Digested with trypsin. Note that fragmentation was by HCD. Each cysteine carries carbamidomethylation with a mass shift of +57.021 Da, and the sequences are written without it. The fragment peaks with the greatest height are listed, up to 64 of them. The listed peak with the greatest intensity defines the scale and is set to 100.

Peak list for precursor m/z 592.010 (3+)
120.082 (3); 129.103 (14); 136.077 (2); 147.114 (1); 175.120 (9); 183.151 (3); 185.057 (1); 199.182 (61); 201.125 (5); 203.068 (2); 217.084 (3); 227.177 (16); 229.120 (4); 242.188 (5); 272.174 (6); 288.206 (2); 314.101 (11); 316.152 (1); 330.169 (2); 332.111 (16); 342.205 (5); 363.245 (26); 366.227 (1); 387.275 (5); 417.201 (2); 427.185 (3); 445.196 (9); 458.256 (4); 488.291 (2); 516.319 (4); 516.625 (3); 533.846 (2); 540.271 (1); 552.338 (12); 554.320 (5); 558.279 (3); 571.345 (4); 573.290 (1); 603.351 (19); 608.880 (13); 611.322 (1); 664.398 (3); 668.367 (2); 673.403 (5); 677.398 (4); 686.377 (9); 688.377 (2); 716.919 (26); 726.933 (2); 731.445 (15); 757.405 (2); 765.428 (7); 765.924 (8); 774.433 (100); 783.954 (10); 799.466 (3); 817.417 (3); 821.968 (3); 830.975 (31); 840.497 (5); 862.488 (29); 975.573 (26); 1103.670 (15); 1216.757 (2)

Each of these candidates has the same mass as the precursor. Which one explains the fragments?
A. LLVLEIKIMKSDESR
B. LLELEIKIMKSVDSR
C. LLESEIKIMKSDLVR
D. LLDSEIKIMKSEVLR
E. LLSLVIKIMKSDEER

D, sequence LLDSEIKIMKSEVLR.

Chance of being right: 0.99
Explained peaks:
m/z 175.120: y1
m/z 185.057: int(DS-H2O)
m/z 199.182: a2
m/z 201.125: int(LD-CO)
m/z 203.068: int(DS)
m/z 217.084: int(SE)
m/z 227.177: b2
m/z 229.120: int(LD)
m/z 242.188: int(IK)
m/z 288.206: y2
m/z 314.101: int(DSE-H2O)
m/z 316.152: int(LDS)
m/z 330.169: int(SEI)
m/z 332.111: int(DSE)
m/z 342.205: b3
m/z 366.227: y6++
m/z 387.275: y3
m/z 445.196: int(LDSE)
m/z 488.291: y8++
m/z 516.319: y4
m/z 516.625: y13+++
m/z 540.271: b5-H2O
m/z 552.338: y9++
m/z 554.320: y14+++
m/z 558.279: b5
m/z 603.351: y5
m/z 608.880: y10++
m/z 664.398: y11-H2O++
m/z 673.403: y11++
m/z 716.919: y12++
m/z 731.445: y6
m/z 765.428: y13-H2O++
m/z 765.924: y13-NH3++
m/z 774.433: y13++
m/z 799.466: b7
m/z 821.968: y14-H2O++
m/z 830.975: y14++
m/z 862.488: y7
m/z 975.573: y8
m/z 1103.670: y9
m/z 1216.757: y10